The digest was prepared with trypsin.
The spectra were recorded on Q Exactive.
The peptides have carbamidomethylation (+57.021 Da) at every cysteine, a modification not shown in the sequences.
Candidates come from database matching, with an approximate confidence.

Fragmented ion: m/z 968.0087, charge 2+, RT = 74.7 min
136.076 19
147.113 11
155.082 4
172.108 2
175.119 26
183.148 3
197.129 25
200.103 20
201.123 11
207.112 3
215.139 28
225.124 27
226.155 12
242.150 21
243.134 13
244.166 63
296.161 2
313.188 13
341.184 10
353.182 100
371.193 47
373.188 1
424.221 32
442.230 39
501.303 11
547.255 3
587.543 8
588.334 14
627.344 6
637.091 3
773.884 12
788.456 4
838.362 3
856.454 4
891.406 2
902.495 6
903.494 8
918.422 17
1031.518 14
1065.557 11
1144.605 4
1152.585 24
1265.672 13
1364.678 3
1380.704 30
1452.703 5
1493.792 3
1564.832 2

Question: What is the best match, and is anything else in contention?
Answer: ELQAIDLSYNSLSGSIPK
Probability: 0.99
Also possible: -

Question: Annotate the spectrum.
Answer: 136.076 = imm(Y) | 147.113 = y1+ | 172.108 = internal QA-CO | 200.103 = internal QA | 201.123 = internal LS | 215.139 = a2+ | 225.124 = b2-H2O+ | 226.155 = y2-H2O+ | 242.150 = internal LQ | 243.134 = b2+ | 244.166 = y2+ | 313.188 = internal LQA | 353.182 = b3-H2O+ | 371.193 = b3+ | 424.221 = b4-H2O+ | 442.230 = b4+ | 501.303 = y5+ | 588.334 = y6+ | 788.456 = y8+ | 902.495 = y9+ | 903.494 = y17++ | 1065.557 = y10+ | 1152.585 = y11+ | 1265.672 = y12+ | 1380.704 = y13+ | 1493.792 = y14+ | 1564.832 = y15+

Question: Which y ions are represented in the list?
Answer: y1, y2, y5, y6, y8, y9, y10, y11, y12, y13, y14, y15 and y17.

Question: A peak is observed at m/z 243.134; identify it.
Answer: Peak m/z 243.134 -> b2+: the first 2 residues (EL), charge 1+.

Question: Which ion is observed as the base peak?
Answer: The peak at m/z 353.182 is assigned to b3-H2O+, which represents the first 3 residues (ELQ), charge 1+ after loss of water.

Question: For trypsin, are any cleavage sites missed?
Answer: Zero.